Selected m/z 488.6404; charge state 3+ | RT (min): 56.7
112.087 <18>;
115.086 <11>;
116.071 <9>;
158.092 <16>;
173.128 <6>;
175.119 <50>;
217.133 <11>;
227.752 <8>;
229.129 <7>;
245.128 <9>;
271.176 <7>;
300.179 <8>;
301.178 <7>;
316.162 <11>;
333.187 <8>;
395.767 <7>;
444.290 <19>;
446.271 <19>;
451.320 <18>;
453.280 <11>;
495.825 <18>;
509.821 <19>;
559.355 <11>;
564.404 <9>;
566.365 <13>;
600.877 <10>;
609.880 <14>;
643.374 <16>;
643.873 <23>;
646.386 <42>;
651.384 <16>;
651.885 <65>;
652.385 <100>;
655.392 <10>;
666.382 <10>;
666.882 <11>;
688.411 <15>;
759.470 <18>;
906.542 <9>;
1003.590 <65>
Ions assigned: [(175.12, "y(1)"), (333.19, "y(3)"), (446.27, "y(4)"), (559.36, "y(5)"), (646.39, "y(6)"), (759.47, "y(7)"), (906.54, "y(8)"), (1003.59, "y(9)"), (453.28, "b(5)++"), (509.82, "b(6)++"), (566.37, "b(7)++"), (609.88, "b(8)++"), (158.09, "y(1)-NH3"), (229.13, "y(2)-NH3"), (316.16, "y(3)-NH3"), (271.18, "b(2)-NH3++"), (688.41, "b(3)-NH3"), (600.88, "b(8)-H2O++"), (217.13, "int(PF-CO)"), (245.13, "int(PF)"), (112.09, "R-NH3 immonium")]
Top candidate: [TMTpro]-RPFLSIISAR
P(correct): 0.99
Chemical formula: C61[13C]7H115N17[15N]2O16
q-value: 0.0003
Source protein: Cell migration-inducing and hyaluronan-binding protein (CEMIP, Q8WUJ3)
Residues: 754-763
Observed mass: 1462.899 Da
Stretches of unproven order: none

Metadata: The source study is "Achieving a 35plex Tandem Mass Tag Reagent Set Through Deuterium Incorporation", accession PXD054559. The sample originates from Homo sapiens. Experimental condition: material: cells. Digest: trypsin. Peptide fragmentation: HCD.